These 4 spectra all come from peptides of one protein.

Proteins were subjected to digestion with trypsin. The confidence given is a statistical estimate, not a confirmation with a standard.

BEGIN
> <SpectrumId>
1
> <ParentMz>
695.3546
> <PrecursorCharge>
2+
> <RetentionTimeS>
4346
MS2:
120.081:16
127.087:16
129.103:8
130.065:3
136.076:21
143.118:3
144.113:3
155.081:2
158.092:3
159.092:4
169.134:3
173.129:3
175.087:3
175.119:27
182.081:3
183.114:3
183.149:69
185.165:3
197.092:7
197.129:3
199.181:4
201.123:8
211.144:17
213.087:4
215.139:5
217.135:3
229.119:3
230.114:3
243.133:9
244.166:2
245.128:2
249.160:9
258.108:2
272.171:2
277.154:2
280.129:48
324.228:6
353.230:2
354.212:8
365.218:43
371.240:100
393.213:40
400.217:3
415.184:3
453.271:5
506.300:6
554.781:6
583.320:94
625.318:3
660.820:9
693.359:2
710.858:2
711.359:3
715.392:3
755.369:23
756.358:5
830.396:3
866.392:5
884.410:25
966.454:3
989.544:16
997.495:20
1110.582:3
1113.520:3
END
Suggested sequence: (pyro)-QAPILEGDPDPVR, firm
Fragment ions: 155.081: a2 | 158.092: y1-NH3 | 169.134: int PV-CO | 175.119: y1 | 183.149: int PI-CO | 197.129: int PV | 211.144: int PI | 213.087: int DP | 215.139: int LE-CO | 243.133: int LE | 280.129: b3 | 324.228: int PIL | 353.230: y3-H2O | 354.212: y3-NH3 | 365.218: a4 | 371.240: y3 | 393.213: b4 | 415.184: int LEGD | 453.271: int PILE | 506.300: b5 | 583.320: y5 | 625.318: int PILEGD | 755.369: y7 | 866.392: y8-H2O | 884.410: y8 | 997.495: y9 | 1110.582: y10

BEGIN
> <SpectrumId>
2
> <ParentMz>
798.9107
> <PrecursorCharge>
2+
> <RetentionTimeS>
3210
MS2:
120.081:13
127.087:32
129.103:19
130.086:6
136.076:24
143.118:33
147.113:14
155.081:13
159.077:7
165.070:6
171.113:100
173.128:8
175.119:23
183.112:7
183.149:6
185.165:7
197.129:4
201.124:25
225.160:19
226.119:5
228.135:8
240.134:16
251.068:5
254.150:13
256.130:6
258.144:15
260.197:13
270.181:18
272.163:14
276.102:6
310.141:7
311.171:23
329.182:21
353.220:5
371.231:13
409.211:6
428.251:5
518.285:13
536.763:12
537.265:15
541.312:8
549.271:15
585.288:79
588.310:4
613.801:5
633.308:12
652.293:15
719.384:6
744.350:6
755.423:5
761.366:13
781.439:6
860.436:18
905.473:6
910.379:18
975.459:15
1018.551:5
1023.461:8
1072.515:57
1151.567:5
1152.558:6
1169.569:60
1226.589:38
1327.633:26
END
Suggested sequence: VAVTGPPDVQDEELK, firm
Fragment ions: 127.087: int GP-CO | 129.103: y1-H2O | 130.086: y1-NH3 | 143.118: a2 | 147.113: y1 | 155.081: int GP | 159.077: int TG | 171.113: b2 | 173.128: int VT-CO | 183.112: int VT-H2O | 201.124: int VT | 228.135: int VQ | 240.134: int VTG-H2O | 256.130: int TGP | 258.144: int VTG | 260.197: y2 | 270.181: b3 | 310.141: int PPD | 329.182: int AVTG | 353.220: b4-H2O | 371.231: b4 | 409.211: int PPDV | 428.251: b5 | 518.285: y4 | 536.763: y9(2+) | 537.265: int PPDVQ | 585.288: y10(2+) | 613.801: y11(2+) | 633.308: y5 | 652.293: int PPDVQD | 761.366: y6 | 860.436: y7 | 975.459: y8 | 1072.515: y9 | 1151.567: y10-H2O | 1169.569: y10 | 1226.589: y11 | 1327.633: y12

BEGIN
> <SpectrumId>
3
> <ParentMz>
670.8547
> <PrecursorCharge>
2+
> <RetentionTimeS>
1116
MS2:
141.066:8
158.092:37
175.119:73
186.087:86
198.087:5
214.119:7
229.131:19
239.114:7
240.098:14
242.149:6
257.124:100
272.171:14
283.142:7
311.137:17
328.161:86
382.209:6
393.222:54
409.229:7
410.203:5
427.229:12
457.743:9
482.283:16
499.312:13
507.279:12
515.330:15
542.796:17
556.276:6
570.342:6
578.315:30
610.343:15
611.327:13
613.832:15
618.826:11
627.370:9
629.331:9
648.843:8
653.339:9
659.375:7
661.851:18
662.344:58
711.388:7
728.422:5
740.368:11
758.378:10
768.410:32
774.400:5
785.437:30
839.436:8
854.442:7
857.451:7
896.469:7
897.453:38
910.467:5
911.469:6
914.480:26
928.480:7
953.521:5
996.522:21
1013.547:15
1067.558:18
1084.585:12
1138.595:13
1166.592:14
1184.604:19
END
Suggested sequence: NAAAVEGTGAPARR, firm
Fragment ions: 158.092: a2 | 175.119: y1 | 186.087: b2 | 214.119: int AAA | 229.131: a3 | 239.114: b3-H2O | 240.098: b3-NH3 | 242.149: int AAV | 257.124: b3 | 311.137: b4-NH3 | 328.161: b4 | 393.222: y8(2+) | 410.203: b5-NH3 | 427.229: b5 | 457.743: y9(2+) | 482.283: y4-NH3 | 499.312: y4 | 507.279: y10(2+) | 542.796: y11(2+) | 556.276: b6 | 570.342: y5 | 578.315: y12(2+) | 610.343: y6-NH3 | 613.832: y13(2+) | 627.370: y6 | 661.851: precursor-H2O(2+) | 662.344: precursor-NH3(2+) | 711.388: y7-NH3 | 728.422: y7 | 768.410: y8-NH3 | 785.437: y8 | 896.469: y9-H2O | 897.453: y9-NH3 | 914.480: y9 | 996.522: y10-NH3 | 1013.547: y10 | 1067.558: y11-NH3 | 1084.585: y11 | 1138.595: y12-NH3 | 1166.592: b13

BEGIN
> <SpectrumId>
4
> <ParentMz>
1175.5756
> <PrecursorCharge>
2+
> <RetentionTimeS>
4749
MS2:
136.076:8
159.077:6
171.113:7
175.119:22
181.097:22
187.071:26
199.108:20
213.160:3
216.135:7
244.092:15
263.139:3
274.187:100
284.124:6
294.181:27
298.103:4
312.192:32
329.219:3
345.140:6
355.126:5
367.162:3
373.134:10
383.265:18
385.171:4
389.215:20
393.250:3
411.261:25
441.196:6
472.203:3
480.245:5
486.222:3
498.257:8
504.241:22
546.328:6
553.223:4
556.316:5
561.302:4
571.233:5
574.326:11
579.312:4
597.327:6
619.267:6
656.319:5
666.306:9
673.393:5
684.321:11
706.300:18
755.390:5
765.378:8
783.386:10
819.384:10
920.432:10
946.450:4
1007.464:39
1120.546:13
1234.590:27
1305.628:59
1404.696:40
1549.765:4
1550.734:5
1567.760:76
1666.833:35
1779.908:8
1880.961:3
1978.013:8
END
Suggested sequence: GEGEPTLVYVANISTLSDDDVR, firm
Fragment ions: 136.076: Y immonium | 159.077: a2 | 171.113: int VA | 175.119: y1 | 181.097: int PT-H2O | 187.071: b2 | 199.108: int PT | 213.160: int LV | 244.092: b3 | 263.139: int VY | 274.187: y2 | 284.124: int GEP | 294.181: int PTL-H2O | 312.192: int PTL | 345.140: a4 | 355.126: b4-H2O | 373.134: b4 | 385.171: int GEPT | 389.215: y3 | 411.261: int PTLV | 504.241: y4 | 553.223: b6-H2O | 571.233: b6 | 574.326: int PTLVY | 619.267: y5 | 666.306: b7-H2O | 673.393: int PTLVYV | 684.321: b7 | 706.300: y6 | 755.390: a8 | 765.378: b8-H2O | 783.386: b8 | 819.384: y7 | 920.432: y8 | 946.450: b9 | 1007.464: y9 | 1120.546: y10 | 1234.590: y11 | 1305.628: y12 | 1404.696: y13 | 1550.734: y14-NH3 | 1567.760: y14 | 1666.833: y15 | 1779.908: y16 | 1880.961: y17 | 1978.013: y18

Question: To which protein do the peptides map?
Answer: RRM domain-containing protein (PTSG_03055, F2U446, Salpingoeca rosetta).

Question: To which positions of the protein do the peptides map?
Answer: GEGEPTLVYVANISTLSDDDVR (121-142), QAPILEGDPDPVR (199-211), VAVTGPPDVQDEELK (212-226), NAAAVEGTGAPARR (287-300).

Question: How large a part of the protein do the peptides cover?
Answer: The peptides cover 64 of the 471 residues, i.e. 14%.